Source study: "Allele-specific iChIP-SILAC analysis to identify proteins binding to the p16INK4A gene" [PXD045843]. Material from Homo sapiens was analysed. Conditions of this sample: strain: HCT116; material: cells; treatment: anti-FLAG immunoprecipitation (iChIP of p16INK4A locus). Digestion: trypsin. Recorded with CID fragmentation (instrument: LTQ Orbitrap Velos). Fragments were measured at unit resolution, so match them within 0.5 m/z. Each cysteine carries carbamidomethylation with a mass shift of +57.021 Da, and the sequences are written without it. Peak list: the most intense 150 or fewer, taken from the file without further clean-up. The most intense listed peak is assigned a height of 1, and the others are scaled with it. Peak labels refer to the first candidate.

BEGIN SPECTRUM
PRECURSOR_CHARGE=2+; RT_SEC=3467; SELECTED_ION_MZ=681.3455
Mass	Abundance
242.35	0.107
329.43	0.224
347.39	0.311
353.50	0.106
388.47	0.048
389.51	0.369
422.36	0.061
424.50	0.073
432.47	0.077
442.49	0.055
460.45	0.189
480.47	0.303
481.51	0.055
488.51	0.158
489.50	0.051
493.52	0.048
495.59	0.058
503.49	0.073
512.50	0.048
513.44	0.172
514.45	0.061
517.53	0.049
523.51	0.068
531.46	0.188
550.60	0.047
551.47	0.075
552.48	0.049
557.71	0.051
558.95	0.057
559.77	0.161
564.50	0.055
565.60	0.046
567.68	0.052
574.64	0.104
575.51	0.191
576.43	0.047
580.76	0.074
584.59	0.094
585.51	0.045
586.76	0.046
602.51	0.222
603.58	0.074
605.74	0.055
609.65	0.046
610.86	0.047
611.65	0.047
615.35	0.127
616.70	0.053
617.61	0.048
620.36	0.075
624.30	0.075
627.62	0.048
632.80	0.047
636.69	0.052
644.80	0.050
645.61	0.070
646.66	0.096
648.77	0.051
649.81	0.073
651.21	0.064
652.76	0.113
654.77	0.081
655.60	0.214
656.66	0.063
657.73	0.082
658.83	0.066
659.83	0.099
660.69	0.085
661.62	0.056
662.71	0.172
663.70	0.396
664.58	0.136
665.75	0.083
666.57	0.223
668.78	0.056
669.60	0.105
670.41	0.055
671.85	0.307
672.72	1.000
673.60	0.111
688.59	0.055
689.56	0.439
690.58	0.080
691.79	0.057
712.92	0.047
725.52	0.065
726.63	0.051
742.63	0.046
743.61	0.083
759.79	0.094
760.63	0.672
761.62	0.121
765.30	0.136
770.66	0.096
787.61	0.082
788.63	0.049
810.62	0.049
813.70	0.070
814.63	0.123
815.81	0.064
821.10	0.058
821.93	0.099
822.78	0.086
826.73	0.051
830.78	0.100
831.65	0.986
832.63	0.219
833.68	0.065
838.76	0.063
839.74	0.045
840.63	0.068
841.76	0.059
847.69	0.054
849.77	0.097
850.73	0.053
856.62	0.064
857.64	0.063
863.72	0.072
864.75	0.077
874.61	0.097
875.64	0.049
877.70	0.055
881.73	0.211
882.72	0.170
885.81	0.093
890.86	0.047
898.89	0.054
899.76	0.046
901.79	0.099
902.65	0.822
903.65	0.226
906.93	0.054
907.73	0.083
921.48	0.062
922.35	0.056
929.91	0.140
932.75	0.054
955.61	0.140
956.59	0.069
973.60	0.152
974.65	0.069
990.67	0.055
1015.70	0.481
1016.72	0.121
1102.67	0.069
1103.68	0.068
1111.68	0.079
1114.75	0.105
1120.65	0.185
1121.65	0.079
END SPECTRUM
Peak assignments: 242.35 -> y2, 347.39 -> b3, 389.51 -> y3, 432.47 -> a4, 442.49 -> b4-18, 460.45 -> b4, 488.51 -> y4, 489.50 -> y4 isotope, 503.49 -> a5, 513.44 -> b5-18, 514.45 -> b5-18 isotope, 531.46 -> b5, 575.51 -> y5, 576.43 -> y5 isotope, 602.51 -> b6, 603.58 -> b6 isotope, 655.60 -> b7-18, 656.66 -> b7-18 isotope, 672.72 -> p-18^2+, 689.56 -> y6, 690.58 -> y6 isotope, 742.63 -> y7-18, 743.61 -> y7-17, 760.63 -> y7, 761.62 -> y7 isotope, 787.61 -> b8, 788.63 -> b8 isotope, 814.63 -> y8-17, 815.81 -> y8-17 isotope, 831.65 -> y8, 832.63 -> y8 isotope, 856.62 -> b9-18, 874.61 -> b9, 875.64 -> b9 isotope, 902.65 -> y9, 903.65 -> y9 isotope, 955.61 -> b10-18, 973.60 -> b10, 974.65 -> b10 isotope, 1015.70 -> y10, 1016.72 -> y10 isotope, 1114.75 -> y11, 1120.65 -> b11, 1121.65 -> b11 isotope
Proposed peptide: CSVLAAANSVFGR[Label:13C(6)15N(4)]
Reliability: 0.99
Monoisotopic mass: 1360.6797 Da; Bond coverage: 10 of 12; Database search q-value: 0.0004; From protein: DNA replication licensing factor MCM5 (MCM5, P33992); Protein positions: 482-494; Taxon: Homo sapiens